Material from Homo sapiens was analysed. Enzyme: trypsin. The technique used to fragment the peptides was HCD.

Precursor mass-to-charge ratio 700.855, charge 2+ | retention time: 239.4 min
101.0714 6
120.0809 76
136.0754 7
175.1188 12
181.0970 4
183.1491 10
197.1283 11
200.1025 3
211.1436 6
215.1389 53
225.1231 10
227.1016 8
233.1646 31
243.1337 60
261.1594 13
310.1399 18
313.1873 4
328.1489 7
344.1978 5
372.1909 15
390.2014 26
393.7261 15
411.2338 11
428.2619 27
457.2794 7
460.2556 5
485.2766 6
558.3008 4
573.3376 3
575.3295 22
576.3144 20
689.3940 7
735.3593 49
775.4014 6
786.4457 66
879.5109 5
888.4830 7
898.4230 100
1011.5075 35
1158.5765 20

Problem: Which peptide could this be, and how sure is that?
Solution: ELFIYC(cam)FPGVR [secure, 99%]

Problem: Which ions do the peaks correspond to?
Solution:
120.0809  Imm-F
136.0754  Imm-Y
175.1188  y1
215.1389  a2
225.1231  b2-18
233.1646  int(LF-28)
243.1337  b2
261.1594  int(LF)
372.1909  b3-18
390.2014  b3
411.2338  y4-17
428.2619  y4
485.2766  b4-18
558.3008  y5-17
575.3295  y5
735.3593  y6
898.4230  y7
1011.5075  y8
1158.5765  y9

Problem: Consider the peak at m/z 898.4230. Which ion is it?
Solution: What appears at m/z 898.4230 is y7, namely the last 7 residues (YCFPGVR), charge 1+.

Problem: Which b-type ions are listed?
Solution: b2 and b3.

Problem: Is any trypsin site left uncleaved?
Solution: The peptide contains none.

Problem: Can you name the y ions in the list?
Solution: y1, y4, y5, y6, y7, y8 and y9.